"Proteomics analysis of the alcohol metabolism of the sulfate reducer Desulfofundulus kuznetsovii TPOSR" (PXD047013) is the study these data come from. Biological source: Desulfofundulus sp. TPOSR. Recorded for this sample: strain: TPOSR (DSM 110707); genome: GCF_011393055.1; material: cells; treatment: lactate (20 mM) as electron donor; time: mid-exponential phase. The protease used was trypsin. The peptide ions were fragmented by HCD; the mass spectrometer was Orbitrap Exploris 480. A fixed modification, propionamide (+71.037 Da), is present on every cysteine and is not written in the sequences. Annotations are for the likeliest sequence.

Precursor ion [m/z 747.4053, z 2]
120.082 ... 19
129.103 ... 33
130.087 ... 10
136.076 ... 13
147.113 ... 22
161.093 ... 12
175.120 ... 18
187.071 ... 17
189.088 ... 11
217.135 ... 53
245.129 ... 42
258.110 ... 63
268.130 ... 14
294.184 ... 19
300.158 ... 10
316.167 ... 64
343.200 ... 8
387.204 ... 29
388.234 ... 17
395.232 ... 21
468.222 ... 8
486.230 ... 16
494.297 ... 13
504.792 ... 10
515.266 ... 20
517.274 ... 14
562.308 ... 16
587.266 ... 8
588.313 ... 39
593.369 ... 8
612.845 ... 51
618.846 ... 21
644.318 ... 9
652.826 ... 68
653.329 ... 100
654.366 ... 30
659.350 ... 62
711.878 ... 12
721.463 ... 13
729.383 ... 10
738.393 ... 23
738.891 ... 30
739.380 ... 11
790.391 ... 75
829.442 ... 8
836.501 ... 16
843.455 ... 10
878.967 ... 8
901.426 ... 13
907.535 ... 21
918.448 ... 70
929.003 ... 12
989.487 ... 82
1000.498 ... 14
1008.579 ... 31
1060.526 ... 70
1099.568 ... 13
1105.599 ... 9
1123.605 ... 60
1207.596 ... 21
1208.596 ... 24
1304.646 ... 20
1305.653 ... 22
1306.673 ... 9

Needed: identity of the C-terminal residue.
Lysine [K].

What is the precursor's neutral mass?
The value is 1492.796 Da, the product of (m/z − 1.00728) and 2.

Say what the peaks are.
[(147.113, "y1"), (294.184, "y2"), (395.232, "y3"), (494.297, "y4"), (593.369, "y5"), (721.463, "y6"), (836.501, "y7"), (907.535, "y8"), (1008.579, "y9"), (504.792, "y9^2+"), (1123.605, "y10"), (562.308, "y10^2+"), (618.846, "y11^2+"), (654.366, "y12^2+"), (711.878, "y13^2+"), (187.071, "b2"), (258.110, "b3"), (587.266, "b6"), (901.426, "b9"), (1000.498, "b10"), (1099.568, "b11"), (129.103, "y1-H2O"), (130.087, "y1-NH3"), (1105.599, "y10-H2O"), (738.393, "p-H2O^2+"), (738.891, "p-NH3^2+"), (300.158, "int. DAL"), (343.200, "int. DKV"), (120.082, "imm. F")]

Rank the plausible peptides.
ADALDTADKVVTFK
Match probability: 0.90

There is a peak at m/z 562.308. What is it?
The peak at m/z 562.308 belongs to y10^2+, i.e. the last 10 residues (DTADKVVTFK), charge 2+.